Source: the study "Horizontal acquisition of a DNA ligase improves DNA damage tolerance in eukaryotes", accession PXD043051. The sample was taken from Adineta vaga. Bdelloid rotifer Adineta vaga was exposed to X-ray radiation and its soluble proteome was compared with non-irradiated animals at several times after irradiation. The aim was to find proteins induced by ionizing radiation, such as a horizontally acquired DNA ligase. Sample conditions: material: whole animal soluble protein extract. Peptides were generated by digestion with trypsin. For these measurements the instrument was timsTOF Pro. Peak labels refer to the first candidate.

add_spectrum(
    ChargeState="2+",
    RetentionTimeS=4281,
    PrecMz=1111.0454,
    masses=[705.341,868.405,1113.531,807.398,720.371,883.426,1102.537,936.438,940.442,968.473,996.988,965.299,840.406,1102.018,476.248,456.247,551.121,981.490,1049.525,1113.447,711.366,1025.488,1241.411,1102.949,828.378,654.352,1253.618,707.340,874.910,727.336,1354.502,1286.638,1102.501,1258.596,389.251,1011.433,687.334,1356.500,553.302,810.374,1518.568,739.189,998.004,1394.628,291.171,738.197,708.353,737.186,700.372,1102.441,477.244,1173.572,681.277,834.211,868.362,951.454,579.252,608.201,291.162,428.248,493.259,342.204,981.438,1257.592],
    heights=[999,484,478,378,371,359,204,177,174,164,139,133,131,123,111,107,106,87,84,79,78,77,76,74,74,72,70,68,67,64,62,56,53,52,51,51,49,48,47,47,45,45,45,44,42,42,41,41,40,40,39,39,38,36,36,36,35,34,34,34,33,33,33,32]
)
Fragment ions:
m/z 291.162: y(3)
m/z 476.248: y(5)
m/z 720.371: y(7)
m/z 807.398: y(8)
m/z 936.438: y(9)
m/z 1049.525: y(10)
m/z 1253.618: y(12)
m/z 883.426: y(17)++
m/z 940.442: y(18)++
m/z 996.988: y(19)++
m/z 342.204: b(3)
m/z 456.247: b(4)
m/z 553.302: b(5)
m/z 654.352: b(6)
m/z 711.366: b(7)
m/z 840.406: b(8)
m/z 968.473: b(9)
m/z 1025.488: b(10)
m/z 874.910: y(17)-NH3++
m/z 951.454: b(9)-NH3
m/z 428.248: a(4)
m/z 1102.018: precursor-H2O++
m/z 1102.537: precursor-NH3++
Ranking:
1. VELNPTGEQGFIESPFGQSGK 99%
Mods: none | Chemical formula: C98H149N25O34 | Theoretical neutral mass: 2220.0699 Da | Explained intensity: 44% | Cleavages seen: 15 of 20 | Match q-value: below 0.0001 | Precursor neutral mass: 2220.076 Da
Likely also present: C(+57.02)C(+57.02)DDGEDLFEIYPDSSTAK [z=2] - y(5) 493.259, b(4) 551.121, y(7) 705.341, b(6) 737.186, y(8) 868.405, b(8) 965.299, y(9) 981.490, b(10) 1241.411, b(11) 1354.502